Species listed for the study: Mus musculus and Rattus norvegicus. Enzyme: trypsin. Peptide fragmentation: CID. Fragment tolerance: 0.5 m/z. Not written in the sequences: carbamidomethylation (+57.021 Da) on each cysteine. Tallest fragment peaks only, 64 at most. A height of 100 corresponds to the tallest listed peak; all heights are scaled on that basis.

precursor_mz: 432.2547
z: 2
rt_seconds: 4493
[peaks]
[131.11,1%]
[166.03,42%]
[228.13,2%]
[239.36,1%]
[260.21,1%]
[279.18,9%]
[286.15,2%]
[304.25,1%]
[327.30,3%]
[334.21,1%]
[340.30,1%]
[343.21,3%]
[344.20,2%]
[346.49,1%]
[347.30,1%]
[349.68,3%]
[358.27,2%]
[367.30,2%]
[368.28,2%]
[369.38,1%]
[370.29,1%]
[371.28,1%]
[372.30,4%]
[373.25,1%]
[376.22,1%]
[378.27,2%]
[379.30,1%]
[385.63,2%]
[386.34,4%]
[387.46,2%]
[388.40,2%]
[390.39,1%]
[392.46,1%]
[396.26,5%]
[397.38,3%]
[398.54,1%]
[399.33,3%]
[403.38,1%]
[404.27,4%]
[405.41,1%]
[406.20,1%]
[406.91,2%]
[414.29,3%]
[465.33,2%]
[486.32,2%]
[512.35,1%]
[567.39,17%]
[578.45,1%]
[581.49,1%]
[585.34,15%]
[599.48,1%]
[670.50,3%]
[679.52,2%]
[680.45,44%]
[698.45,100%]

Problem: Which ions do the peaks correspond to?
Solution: {"166.03": "y1 +F", "279.18": "y2 +L", "465.33": "y4 +SV", "286.15": "b2 +VW", "399.33": "b3 +L", "585.34": "b5 +SV", "698.45": "b6 +L", "567.39": "b5-H2O", "680.45": "b6-H2O", "670.50": "a6"}

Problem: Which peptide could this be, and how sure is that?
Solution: VWLSVLF (98%)

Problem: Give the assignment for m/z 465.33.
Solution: The ion y4 accounts for m/z 465.33: the last 4 residues (SVLF), charge 1+.

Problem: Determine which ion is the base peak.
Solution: mz=698.45; ion=b6; description=the first 6 residues (VWLSVL), charge 1+

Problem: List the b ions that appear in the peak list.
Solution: b2, b3, b5 and b6.